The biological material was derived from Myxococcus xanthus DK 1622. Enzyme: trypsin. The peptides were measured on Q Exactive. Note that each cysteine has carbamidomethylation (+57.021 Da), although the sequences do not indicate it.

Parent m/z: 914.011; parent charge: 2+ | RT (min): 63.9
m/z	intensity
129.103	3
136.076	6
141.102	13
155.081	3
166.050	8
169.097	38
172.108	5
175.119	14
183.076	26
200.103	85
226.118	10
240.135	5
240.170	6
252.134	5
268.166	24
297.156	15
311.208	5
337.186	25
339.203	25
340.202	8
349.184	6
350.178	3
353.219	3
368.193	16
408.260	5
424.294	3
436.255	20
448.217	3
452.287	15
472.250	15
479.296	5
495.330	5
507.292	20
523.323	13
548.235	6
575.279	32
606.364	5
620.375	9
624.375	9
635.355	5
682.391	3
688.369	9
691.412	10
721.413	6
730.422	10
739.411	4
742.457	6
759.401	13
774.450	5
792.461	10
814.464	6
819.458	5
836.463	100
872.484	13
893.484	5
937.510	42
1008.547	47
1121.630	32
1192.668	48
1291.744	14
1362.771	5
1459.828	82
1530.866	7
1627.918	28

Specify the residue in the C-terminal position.
That is arginine (R).

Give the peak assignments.
- 175.119: y1
- 472.250: y4
- 682.391: y6
- 739.411: y7
- 836.463: y8
- 937.510: y9
- 1008.547: y10
- 1121.630: y11
- 1192.668: y12
- 1291.744: y13
- 1362.771: y14
- 1459.828: y15
- 730.422: y15^2
- 1530.866: y16
- 1627.918: y17
- 814.464: y17^2
- 200.103: b2
- 297.156: b3
- 368.193: b4
- 635.355: b7
- 183.076: b2-NH3
- 448.217: b5-NH3
- 172.108: a2
- 141.102: PA-CO internal
- 155.081: PG internal
- 169.097: PA internal
- 226.118: QP internal
- 240.135: APA internal
- 252.134: PGP internal
- 268.166: PAV internal
- 337.186: PAPA internal
- 339.203: APAV internal
- 436.255: PAPAV internal
- 452.287: PAVAL internal
- 507.292: PAPAVA internal
- 523.323: PAVALA internal

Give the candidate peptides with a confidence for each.
AQPAPAVALATPGPLPAER, probability 99%

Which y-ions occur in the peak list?
y1, y4, y6, y7, y8, y9, y10, y11, y12, y13, y14, y15, y16 and y17.

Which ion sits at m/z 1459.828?
It is y15 at m/z 1459.828: the last 15 residues (PAVALATPGPLPAER), charge 1+.

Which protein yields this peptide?
Membrane protein (MXAN_5634, Q1D0Q0), residues 401 to 419.